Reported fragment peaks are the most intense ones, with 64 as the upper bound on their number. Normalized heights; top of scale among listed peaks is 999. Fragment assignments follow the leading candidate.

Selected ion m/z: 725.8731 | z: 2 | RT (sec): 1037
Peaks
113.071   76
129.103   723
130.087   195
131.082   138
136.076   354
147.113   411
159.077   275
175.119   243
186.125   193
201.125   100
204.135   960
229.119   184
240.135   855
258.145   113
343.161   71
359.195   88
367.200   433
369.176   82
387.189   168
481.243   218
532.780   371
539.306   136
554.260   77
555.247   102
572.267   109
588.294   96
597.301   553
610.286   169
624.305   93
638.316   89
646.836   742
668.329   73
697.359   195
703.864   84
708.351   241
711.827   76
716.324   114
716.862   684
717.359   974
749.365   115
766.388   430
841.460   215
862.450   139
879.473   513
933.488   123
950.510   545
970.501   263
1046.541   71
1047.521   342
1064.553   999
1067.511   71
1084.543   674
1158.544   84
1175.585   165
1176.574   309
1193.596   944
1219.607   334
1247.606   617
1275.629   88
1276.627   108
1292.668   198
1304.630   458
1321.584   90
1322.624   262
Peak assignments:
147.11 → y1 +K
204.14 → y2 +G
367.20 → y3 +Y
481.24 → y4 +N
610.29 → y5 +E
766.39 → y6 +R
879.47 → y7 +L
950.51 → y8 +A
1064.55 → y9 +N
532.78 → y9(2+)
1193.60 → y10 +E
597.30 → y10(2+)
1292.67 → y11 +V
646.84 → y11(2+)
697.36 → y12(2+) +T
159.08 → b2 +GT
258.15 → b3 +V
387.19 → b4 +E
572.27 → b6 +NA
841.46 → b8 +LR
970.50 → b9 +E
1084.54 → b10 +N
1247.61 → b11 +Y
624.31 → b11(2+)
1304.63 → b12 +G
129.10 → y1-H2O
130.09 → y1-NH3
186.13 → y2-H2O
749.37 → y6-NH3
862.45 → y7-NH3
933.49 → y8-NH3
1046.54 → y9-H2O
1047.52 → y9-NH3
1175.59 → y10-H2O
1176.57 → y10-NH3
588.29 → y10-H2O(2+)
1275.63 → y11-NH3
240.14 → b3-H2O
369.18 → b4-H2O
554.26 → b6-H2O
555.25 → b6-NH3
668.33 → b7-NH3
1067.51 → b10-NH3
131.08 → a2
359.20 → a4
1219.61 → a11
1276.63 → a12
716.86 → prec-H2O(2+)
717.36 → prec-NH3(2+)
201.13 → internal-TV
229.12 → internal-VE
343.16 → internal-VEN
136.08 → imm. Y
What it could be:
1. GTVENALRENYGK	0.99
Formula: C61H99N19O22 | Calculated mass: 1449.7212 Da | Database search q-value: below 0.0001 | Protein match: Conserved domain protein (DVU_0907, Q72DM2) | Location: 163-175 | Residues whose order the peaks leave open: none

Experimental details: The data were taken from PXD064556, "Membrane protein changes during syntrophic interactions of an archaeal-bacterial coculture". The study covers Nitratidesulfovibrio vulgaris str. Hildenborough and Methanococcus maripaludis S2. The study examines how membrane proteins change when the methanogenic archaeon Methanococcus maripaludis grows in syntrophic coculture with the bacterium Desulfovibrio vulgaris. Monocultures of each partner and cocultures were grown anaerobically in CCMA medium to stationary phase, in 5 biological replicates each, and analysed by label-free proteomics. Sample details: material: whole cells; medium: CCMA medium, anaerobic, 37 °C; time: stationary phase. The digesting enzyme was trypsin. The fragmentation method was HCD, and the measurements were made on Orbitrap Exploris 480.